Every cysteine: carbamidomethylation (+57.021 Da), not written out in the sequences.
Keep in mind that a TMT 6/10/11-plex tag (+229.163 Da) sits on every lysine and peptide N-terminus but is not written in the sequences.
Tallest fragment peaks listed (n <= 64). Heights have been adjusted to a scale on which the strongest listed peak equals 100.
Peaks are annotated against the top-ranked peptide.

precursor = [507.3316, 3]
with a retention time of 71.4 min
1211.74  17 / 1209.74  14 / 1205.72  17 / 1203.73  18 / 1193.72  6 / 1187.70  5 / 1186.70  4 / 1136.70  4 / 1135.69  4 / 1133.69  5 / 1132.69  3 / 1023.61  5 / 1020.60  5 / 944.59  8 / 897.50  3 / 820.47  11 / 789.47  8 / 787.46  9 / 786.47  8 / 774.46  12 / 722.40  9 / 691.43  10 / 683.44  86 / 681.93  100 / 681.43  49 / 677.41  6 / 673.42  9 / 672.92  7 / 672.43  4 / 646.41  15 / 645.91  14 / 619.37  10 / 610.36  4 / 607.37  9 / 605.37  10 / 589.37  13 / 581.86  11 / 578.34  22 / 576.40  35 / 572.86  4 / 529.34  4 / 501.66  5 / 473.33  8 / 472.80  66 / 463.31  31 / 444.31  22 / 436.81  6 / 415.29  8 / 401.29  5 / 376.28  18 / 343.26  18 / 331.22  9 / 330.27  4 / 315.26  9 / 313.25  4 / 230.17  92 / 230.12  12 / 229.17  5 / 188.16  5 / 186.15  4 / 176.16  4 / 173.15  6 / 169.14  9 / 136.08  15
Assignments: 230.17 -> tag ion, 315.26 -> a1, 343.26 -> b1, 376.28 -> y1, 415.29 -> b3²⁺, 463.31 -> y2, 472.80 -> b4²⁺, 529.34 -> b5²⁺, 572.86 -> b6²⁺, 576.40 -> y3, 589.37 -> y6²⁺, 673.42 -> y4-H2O, 691.43 -> y4, 820.47 -> y5, 944.59 -> b4
Assignment: LKEDLSK
Confidence: firm, 99%
Mods: only the fixed ones
Elemental formula: C60[13C]12H125N12[15N]3O19
Monoisotopic mass: 1518.9590 Da
Mass error: +9.2 ppm
Explained intensity: 35%
Bond coverage: 6 of 6
Source protein: DUF881 domain-containing protein (Dhaf_0147, B8FZD2)
Residues: 62-68
Organism: Desulfitobacterium hafniense
Measured neutral mass: 1518.973 Da
Stretches of unproven order: none

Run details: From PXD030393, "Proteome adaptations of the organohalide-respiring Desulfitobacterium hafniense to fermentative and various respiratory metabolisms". The sample analysed here came from Desulfitobacterium hafniense DCB-2. Sample details: strain: DCB-2; material: cells; extract: OFF-Gel peptide fraction; fraction: 06. Proteins were cut into peptides with trypsin. How were the spectra acquired? On Orbitrap Fusion Lumos, using HCD.